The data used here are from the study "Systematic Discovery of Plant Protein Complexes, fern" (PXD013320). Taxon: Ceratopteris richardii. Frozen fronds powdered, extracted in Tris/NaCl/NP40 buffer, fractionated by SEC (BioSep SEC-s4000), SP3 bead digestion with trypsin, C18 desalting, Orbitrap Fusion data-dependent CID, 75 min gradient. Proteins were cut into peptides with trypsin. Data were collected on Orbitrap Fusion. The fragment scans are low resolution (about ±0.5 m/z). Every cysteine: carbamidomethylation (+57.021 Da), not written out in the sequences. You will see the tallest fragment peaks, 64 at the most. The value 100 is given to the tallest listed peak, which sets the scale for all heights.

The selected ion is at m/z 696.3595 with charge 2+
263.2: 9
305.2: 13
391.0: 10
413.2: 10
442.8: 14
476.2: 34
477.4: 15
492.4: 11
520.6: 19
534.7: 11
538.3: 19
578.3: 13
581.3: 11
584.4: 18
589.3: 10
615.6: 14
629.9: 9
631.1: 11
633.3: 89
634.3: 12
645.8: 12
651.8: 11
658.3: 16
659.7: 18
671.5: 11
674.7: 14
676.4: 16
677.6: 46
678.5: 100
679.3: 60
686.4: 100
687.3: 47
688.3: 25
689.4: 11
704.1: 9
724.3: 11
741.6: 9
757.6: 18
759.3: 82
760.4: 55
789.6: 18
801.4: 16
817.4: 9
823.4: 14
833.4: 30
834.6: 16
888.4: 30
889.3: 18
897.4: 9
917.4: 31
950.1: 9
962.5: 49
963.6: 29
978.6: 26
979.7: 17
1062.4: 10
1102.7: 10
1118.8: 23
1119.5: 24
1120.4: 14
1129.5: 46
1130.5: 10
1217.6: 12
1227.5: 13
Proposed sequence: WSGVEFPLPFGR - high, 99%
Chemical formula: C68H94N16O16; Calculated monoisotopic mass: 1390.7034 Da; Mass error: +0.8 ppm; Explained intensity: 21%; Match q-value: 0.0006; Species: Ceratopteris richardii; Neutral mass: 1390.704 Da
Fragment assignments: y4 476.2; y4 isotope 477.4; y5 589.3; y6 686.4; y7 833.4; y7 isotope 834.6; y8 962.5; y8 isotope 963.6; y10 1118.8; b11 1217.6